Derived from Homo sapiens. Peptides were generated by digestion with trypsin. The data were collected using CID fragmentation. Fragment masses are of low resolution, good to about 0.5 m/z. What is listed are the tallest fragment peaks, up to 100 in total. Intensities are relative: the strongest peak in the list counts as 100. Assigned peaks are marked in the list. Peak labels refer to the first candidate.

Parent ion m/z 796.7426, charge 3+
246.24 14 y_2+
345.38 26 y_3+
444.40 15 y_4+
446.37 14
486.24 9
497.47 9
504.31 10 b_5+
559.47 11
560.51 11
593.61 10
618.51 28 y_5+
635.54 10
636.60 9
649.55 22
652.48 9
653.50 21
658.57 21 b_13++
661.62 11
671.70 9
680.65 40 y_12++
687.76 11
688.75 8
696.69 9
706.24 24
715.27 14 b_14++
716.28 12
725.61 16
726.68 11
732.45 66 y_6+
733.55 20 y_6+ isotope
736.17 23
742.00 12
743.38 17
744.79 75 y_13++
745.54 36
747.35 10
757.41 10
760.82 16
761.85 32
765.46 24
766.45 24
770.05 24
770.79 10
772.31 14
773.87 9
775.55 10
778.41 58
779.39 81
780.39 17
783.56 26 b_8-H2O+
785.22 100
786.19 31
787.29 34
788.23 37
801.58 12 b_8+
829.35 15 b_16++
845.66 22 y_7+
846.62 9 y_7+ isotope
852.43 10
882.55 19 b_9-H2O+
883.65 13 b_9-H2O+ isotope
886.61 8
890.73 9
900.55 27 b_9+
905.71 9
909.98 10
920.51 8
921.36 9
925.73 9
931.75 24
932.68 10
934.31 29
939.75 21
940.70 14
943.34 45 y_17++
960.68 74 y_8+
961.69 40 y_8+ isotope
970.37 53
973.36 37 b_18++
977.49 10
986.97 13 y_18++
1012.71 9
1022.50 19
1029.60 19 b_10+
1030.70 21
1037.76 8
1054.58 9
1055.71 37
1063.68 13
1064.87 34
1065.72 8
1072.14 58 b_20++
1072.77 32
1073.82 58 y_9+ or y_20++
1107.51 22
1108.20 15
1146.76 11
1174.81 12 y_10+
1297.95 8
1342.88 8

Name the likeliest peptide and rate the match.
* IESSSPTVVEGQTLDLNC(pam)VVAR (highly likely, 90%)

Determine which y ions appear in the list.
y2, y3, y4, y5, y6, y7, y8, y10, y12, y13, y17 and y18.

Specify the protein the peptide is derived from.
Basement membrane-specific heparan sulfate proteoglycan core protein (HSPG2, P98160), residues 2634 to 2655.